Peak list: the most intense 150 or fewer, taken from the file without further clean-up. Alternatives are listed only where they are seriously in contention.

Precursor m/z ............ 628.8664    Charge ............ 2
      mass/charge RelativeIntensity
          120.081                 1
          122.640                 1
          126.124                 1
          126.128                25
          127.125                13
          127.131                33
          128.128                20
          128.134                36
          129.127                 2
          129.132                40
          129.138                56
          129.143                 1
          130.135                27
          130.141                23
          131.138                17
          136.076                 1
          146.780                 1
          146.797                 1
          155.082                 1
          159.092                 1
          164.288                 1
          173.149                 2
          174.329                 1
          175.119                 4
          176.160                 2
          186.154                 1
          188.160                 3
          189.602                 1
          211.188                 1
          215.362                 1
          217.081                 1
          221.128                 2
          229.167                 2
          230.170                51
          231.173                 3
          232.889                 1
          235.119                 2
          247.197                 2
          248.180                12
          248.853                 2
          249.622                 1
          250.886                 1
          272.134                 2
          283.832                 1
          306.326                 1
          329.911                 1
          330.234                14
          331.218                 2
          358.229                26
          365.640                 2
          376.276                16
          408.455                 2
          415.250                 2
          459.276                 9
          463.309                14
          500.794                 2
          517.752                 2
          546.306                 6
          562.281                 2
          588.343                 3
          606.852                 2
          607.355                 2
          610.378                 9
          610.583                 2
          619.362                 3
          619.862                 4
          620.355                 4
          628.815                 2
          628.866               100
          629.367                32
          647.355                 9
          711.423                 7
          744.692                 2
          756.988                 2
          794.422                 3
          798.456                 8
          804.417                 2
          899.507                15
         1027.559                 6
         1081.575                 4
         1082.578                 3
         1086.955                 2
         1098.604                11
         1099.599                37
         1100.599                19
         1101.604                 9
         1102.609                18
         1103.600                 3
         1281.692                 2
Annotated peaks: y1 = 376.276 | y2 = 463.309 | y3 = 610.378 | y4 = 711.423 | y5 = 798.456 | y6 = 899.507 | b1 = 358.229 | b2 = 459.276 | b3 = 546.306 | b4 = 647.355 | b5 = 794.422 | a1 = 330.234 | a4 = 619.362 | parent-H2O++ = 619.862 | parent-NH3++ = 620.355 | parent++ = 628.866 | imm(F) = 120.081 | tag ion = 230.170 | reporter ion = 126.124 | reporter ion = 126.128 | reporter ion = 127.125 | reporter ion = 127.131 | reporter ion = 128.128 | reporter ion = 128.134 | reporter ion = 129.127 | reporter ion = 129.132 | reporter ion = 129.138 | reporter ion = 129.143 | reporter ion = 130.135 | reporter ion = 130.141 | reporter ion = 131.138 | tag ion iso1 = 231.173 | parent++ iso1 = 629.367
Proposed peptides:
  [+229.1629]-QTSTFSK[+229.1629]	near certain, 99%
Calculated mass: 1255.7178 Da
Precursor error: +0.4 ppm
Explained intensity: 75%
Bond coverage: 6 of 6
Source protein: Breast cancer anti-estrogen resistance protein 1 (BCAR1, P56945)
Protein positions: 144-150
Order not fixed by the main ion series: none

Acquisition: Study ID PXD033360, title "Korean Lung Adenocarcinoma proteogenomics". This one is from Homo sapiens. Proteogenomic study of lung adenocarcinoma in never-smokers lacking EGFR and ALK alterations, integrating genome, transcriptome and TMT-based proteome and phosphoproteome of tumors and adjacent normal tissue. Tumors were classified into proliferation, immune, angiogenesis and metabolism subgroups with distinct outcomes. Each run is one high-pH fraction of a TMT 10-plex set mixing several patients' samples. Conditions of this sample: material: lung tissue; clinical group: never-smoker lung adenocarcinoma without EGFR or ALK alteration; extract: tryptic peptides, high-pH reversed-phase fraction, global proteome; fraction: 5. The digest was prepared with trypsin. Tandem mass spectra were obtained on Q Exactive by means of HCD fragmentation.